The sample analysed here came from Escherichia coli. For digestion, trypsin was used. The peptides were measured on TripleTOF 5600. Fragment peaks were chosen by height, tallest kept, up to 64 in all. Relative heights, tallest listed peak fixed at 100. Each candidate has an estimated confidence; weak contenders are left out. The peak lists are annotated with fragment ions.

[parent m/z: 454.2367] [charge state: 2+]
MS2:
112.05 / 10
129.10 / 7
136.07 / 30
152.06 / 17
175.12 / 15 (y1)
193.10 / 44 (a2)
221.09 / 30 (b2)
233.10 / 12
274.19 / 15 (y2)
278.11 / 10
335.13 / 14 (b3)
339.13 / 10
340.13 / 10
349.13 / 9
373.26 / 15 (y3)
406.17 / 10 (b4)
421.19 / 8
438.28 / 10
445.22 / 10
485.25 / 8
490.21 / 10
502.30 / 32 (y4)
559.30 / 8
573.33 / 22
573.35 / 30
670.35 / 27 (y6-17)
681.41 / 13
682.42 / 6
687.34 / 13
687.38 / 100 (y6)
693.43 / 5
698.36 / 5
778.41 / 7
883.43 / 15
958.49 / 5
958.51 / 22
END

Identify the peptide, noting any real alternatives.
GYNAEVVR (confidence 0.99)

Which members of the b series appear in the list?
b2, b3 and b4.

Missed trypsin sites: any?
Zero missed sites.

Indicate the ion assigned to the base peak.
m/z 687.38: y6, the last 6 residues (NAEVVR), charge 1+.